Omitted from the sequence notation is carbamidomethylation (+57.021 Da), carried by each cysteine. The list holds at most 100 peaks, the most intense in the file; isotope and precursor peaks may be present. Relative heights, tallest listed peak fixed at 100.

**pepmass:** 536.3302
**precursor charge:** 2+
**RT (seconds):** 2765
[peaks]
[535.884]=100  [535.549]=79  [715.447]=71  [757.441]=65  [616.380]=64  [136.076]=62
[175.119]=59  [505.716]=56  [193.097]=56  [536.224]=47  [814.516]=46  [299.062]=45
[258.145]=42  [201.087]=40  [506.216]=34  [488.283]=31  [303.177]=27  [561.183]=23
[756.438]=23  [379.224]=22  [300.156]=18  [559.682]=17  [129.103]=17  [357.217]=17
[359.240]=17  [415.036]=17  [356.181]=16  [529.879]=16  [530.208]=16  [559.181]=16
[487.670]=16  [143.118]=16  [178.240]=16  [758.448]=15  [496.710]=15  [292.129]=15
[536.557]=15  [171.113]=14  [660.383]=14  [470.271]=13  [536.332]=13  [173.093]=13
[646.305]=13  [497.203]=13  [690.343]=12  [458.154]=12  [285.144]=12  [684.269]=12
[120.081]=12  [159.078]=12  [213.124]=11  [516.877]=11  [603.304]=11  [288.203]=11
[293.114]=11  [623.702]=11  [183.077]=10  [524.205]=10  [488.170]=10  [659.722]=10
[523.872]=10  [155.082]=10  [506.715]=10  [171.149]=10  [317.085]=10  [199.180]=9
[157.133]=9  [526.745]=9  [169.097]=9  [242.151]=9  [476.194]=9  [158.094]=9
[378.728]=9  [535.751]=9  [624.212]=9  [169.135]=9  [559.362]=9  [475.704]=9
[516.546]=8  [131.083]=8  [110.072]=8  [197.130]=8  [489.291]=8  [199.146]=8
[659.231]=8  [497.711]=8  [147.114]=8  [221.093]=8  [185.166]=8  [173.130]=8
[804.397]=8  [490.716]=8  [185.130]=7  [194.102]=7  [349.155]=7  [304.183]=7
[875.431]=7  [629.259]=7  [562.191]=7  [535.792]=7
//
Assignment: SAVVVGTVLAR
Estimated confidence: high, 99%
Elemental formula: C47H86N14O14; Calculated monoisotopic mass: 1070.6448 Da; Precursor mass error: +1.0 ppm; Share of listed intensity explained: 20%; Measured neutral mass: 1070.646 Da
Peak assignments: 175.119 = y1 +R, 359.240 = y3 +LA, 559.362 = y5 +TV, 616.380 = y6 +G, 715.447 = y7 +V, 814.516 = y8 +V, 159.078 = b2 +SA, 258.145 = b3 +V, 357.217 = b4 +V, 158.094 = y1-NH3, 131.083 = a2, 536.332 = precursor++

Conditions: Source organism: Moorella thermoacetica ATCC 39073. Proteolysis: trypsin. The fragmentation method was HCD, and the measurements were made on Orbitrap Fusion Lumos.